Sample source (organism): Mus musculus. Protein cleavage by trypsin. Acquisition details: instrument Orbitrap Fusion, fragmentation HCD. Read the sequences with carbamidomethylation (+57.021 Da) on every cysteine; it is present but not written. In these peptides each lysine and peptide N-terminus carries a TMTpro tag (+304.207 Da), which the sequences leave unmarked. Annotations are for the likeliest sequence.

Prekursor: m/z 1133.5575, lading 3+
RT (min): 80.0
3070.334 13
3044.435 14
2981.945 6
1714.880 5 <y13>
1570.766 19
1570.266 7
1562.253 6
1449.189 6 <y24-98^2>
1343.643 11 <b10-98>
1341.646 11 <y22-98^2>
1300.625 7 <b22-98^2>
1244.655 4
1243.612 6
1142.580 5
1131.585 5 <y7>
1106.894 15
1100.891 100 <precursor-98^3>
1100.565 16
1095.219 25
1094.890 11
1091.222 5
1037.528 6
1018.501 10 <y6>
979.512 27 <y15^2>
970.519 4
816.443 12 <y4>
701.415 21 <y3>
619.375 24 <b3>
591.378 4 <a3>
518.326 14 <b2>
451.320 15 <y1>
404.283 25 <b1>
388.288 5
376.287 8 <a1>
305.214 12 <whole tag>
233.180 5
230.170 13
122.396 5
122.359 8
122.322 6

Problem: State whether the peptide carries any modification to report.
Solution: Yes. Present: phosphorylation on S6.

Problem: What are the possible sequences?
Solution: VNTPGS(ph)QEEDSRPSSAQLLSDDSYK
Estimated probability: 0.90

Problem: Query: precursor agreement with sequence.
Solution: That is an error of +9.8 ppm, since the calculated m/z is 1133.5463.

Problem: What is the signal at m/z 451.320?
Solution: The peak at m/z 451.320 belongs to y1, i.e. the last residue (K), charge 1+.

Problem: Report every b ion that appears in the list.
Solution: b1, b2 and b3.